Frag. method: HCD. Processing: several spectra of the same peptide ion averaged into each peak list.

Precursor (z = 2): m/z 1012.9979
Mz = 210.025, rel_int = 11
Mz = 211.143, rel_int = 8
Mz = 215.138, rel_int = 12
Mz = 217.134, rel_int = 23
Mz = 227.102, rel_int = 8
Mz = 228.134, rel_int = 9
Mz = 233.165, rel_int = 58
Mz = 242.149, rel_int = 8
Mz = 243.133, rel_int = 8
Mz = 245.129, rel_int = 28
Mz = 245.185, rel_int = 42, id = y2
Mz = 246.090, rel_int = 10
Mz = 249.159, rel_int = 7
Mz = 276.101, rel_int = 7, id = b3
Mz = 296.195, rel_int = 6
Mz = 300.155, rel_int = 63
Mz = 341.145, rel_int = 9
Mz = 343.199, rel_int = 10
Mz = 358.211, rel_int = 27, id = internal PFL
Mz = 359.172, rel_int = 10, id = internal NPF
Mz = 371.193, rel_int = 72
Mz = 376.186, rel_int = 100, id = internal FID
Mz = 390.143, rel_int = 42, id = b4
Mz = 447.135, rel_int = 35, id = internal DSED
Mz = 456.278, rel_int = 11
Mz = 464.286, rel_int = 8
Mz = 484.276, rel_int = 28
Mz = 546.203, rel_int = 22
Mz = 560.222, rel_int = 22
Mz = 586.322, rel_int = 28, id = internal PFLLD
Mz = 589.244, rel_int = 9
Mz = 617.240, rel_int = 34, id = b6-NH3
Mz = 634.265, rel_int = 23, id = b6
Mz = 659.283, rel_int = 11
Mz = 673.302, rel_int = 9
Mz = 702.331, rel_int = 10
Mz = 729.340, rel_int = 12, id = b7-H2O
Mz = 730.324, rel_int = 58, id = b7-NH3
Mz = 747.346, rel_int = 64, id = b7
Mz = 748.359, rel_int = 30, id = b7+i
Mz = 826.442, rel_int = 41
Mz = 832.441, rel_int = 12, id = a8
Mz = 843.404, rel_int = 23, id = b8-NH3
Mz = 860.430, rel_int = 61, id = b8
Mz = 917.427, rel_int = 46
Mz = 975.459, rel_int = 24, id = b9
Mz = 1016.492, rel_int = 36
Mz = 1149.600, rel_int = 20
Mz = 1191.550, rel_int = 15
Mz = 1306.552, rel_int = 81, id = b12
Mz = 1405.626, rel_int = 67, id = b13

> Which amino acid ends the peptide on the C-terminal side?
L/I, that is, leucine or isoleucine.

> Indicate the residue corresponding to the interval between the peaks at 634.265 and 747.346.
The spacing comes out at 113.081. That corresponds to leucine or isoleucine (L/I), residue mass 113.084.

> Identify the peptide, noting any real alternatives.
SGMNPFLLDSEDVFIDLL
Confidence: high, 99%

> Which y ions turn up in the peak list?
y2.